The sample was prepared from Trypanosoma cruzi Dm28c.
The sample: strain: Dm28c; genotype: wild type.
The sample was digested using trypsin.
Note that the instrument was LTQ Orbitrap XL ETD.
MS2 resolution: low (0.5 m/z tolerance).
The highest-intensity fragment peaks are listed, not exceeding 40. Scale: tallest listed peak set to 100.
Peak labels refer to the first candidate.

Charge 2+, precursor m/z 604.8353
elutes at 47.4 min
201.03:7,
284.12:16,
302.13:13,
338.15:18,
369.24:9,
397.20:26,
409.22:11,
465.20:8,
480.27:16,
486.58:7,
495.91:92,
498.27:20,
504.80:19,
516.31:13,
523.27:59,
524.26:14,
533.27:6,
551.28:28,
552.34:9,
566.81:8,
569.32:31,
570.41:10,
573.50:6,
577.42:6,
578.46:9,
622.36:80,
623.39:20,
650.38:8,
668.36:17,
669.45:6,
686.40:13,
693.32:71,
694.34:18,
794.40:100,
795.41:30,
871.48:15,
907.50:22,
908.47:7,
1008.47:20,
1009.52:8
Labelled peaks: [(338.15, "y2 +YR"), (409.22, "y3 +A"), (523.27, "y4 +N"), (622.36, "y5 +V"), (693.32, "y6 +A"), (794.40, "y7 +T"), (907.50, "y8 +L"), (1008.47, "y9 +T"), (504.80, "y9^2+"), (201.03, "b2 +SL"), (302.13, "b3 +T"), (516.31, "b5 +LT"), (686.40, "b7 +AV"), (871.48, "b9 +NA"), (495.91, "y9-18^2+"), (284.12, "b3-18"), (397.20, "b4-18"), (498.27, "b5-18"), (569.32, "b6-18"), (668.36, "b7-18"), (524.26, "y4 iso1"), (570.41, "b6-18 iso1"), (623.39, "y5 iso1"), (669.45, "b7-18 iso1"), (694.34, "y6 iso1"), (795.41, "y7 iso1"), (908.47, "y8 iso1"), (1009.52, "y9 iso1")]
Candidates, best first:
- SLTLTAVNAYR (very strong)
Modified residues: none
Elemental formula: C53H89N15O17
Calculated mass: 1207.6561 Da
Explained intensity: 87%
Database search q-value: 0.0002
Source protein: ATP-dependent 6-phosphofructokinase (pfk, Q4E657)
Protein positions: 116-126
Residues the ladder does not order: S1-L2, Y10-R11